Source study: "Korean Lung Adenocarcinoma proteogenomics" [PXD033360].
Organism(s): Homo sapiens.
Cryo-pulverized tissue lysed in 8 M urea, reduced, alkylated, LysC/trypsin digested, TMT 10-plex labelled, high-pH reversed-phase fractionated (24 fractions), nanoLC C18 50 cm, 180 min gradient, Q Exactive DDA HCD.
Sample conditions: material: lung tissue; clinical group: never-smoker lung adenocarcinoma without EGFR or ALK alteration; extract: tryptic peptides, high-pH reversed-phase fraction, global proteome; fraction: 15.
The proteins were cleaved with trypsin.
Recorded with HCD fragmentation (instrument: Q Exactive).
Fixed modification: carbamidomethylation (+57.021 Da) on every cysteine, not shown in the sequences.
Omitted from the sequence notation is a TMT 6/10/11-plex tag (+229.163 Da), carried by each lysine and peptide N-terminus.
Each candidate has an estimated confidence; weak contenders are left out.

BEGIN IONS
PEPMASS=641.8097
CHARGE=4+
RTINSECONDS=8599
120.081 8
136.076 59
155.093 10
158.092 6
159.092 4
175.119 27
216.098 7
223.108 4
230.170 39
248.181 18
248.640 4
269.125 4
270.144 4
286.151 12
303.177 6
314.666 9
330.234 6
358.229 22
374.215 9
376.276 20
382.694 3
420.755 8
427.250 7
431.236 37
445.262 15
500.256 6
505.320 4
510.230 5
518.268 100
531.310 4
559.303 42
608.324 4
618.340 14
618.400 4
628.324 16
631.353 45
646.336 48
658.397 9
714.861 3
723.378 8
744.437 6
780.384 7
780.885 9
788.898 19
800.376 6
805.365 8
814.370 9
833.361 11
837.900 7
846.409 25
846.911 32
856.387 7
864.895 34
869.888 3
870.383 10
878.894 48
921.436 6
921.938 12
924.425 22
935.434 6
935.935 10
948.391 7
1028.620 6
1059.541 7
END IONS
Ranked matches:
1. QSNSYDM[Oxidation]FMRGEEILSGAQR 50%
2. QSNSYDMFM[Oxidation]RGEEILSGAQR 50%
The doubt is over which residue is modified.
Protein: Aspartate--tRNA ligase, cytoplasmic (DARS1, P14868) | Location: 412-431 | Observed mass: 2563.210 Da
Ion assignments for the first candidate: [(120.081, "imm. F"), (136.076, "imm. Y"), (158.092, "y1-NH3"), (175.119, "y1"), (216.098, "internal-SGA"), (230.170, "intact tag"), (286.151, "y2-NH3"), (303.177, "y2"), (330.234, "a1"), (358.229, "b1"), (374.215, "y3"), (427.250, "b2-H2O"), (431.236, "y4"), (445.262, "b2"), (500.256, "y5-H2O"), (518.268, "y5"), (531.310, "a3"), (559.303, "b3"), (608.324, "y11++"), (618.340, "a4"), (628.324, "b4-H2O"), (631.353, "y6"), (646.336, "b4"), (744.437, "y7"), (924.425, "b6"), (1059.541, "y10")]